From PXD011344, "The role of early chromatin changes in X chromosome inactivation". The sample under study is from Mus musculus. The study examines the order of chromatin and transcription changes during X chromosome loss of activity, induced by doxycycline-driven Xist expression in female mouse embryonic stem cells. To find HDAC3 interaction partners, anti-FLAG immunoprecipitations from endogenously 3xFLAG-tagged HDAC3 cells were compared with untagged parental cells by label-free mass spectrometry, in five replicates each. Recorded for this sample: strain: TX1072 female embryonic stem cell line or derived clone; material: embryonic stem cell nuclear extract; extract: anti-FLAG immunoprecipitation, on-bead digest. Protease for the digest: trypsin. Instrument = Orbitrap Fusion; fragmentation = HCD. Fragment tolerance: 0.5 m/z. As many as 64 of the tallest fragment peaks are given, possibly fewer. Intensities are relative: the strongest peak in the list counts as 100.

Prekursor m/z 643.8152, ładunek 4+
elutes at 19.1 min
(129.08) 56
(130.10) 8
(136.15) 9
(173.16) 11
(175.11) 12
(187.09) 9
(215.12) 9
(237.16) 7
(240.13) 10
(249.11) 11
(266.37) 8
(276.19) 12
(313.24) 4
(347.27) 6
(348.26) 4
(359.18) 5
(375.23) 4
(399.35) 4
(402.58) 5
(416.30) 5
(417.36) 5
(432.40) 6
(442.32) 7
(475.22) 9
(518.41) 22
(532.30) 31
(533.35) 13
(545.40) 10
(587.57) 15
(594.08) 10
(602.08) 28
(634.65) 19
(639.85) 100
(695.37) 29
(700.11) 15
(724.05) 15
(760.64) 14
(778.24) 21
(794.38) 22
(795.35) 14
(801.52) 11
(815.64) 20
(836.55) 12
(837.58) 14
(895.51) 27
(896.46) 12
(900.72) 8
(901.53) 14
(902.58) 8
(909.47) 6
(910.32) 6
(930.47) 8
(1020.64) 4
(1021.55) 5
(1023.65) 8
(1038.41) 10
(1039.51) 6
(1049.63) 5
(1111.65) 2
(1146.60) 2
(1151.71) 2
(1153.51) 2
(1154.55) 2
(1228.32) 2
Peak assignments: y1 = 175.11 | y4 = 532.30 | y5 = 695.37 | y6 = 794.38 | y7 = 895.51 | y8 = 1023.65 | y9 = 1151.71 | y15++ = 901.53 | y18++ = 1049.63 | y18+++ = 700.11 | y19+++ = 724.05 | y21+++ = 815.64 | b2 = 276.19 | b4 = 475.22 | b8 = 900.72 | y3-H2O = 417.36 | b17-H2O++ = 930.47 | imm(Y) = 136.15 | y4 13C = 533.35 | y6 13C = 795.35 | y7 13C = 896.46
Possible sequences: {"KFQAPAKESCVECQKTVYPMER": "99%"}
Calculated mass: 2571.2284 Da; Precursor mass error: +1.3 ppm; Explained intensity: 36%; Bond coverage: 13 of 21; Protein: LIM domain and actin-binding protein 1 (Lima1, Q9ERG0); Order not shown by the fragments: P5-K7, S9-C13, P19-E21